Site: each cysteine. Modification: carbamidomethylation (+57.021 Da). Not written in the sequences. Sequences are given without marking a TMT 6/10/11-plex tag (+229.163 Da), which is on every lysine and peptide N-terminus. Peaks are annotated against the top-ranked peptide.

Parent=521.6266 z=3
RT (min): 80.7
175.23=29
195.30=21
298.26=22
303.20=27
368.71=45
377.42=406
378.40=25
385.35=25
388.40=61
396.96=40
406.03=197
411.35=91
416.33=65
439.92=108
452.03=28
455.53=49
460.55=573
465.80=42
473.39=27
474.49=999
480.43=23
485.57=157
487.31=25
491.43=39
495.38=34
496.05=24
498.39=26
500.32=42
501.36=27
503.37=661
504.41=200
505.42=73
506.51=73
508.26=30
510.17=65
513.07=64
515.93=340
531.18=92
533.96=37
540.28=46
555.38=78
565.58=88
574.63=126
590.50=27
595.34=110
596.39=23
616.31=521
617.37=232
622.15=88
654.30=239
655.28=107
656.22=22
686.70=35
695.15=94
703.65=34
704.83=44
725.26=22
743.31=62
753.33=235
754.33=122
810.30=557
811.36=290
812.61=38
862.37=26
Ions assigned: 303.20 y(2) | 377.42 y(6)^2 | 406.03 y(7)^2 or b(5)^2 | 416.33 y(3) | 474.49 b(6)^2 | 503.37 y(4) | 504.41 y(4) 13C | 515.93 precursor-H2O^3 | 531.18 b(7)^2 | 540.28 b(2) | 565.58 b(8)-H2O^2 or b(8)-NH3^2 | 574.63 b(8)^2 | 616.31 y(5) | 617.37 y(5) 13C | 622.15 b(9)-H2O^2 or b(9)-NH3^2 | 654.30 b(3) | 655.28 b(3) 13C | 695.15 b(10)^2 | 753.33 y(6) or b(4) | 810.30 y(7) or b(5)
Candidate peptides:
  FYNVGHLSIQR: 0.99
Error: +0.7 ppm
Cleavages seen: 8 of 10
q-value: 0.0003
Protein match: Vang-like protein 2 (VANGL2, Q9ULK5)
Residues: 260-270
Measured neutral mass: 1561.858 Da
Order taken from the database: F1-Y2, V4-G5

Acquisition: The biological material was derived from Homo sapiens. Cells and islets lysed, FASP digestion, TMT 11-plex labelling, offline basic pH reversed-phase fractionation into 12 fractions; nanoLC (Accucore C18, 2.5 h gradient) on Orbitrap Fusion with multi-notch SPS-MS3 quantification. The sample: run type: fraction series; material: hiPSC-derived pancreatic endocrine cells and adult pancreatic islets (mixed in TMT pool); extract: basic pH reversed-phase peptide fraction. Proteolytic enzyme: trypsin. Spectra were recorded on Orbitrap Fusion using CID fragmentation. Fragment tolerance: 0.5 m/z.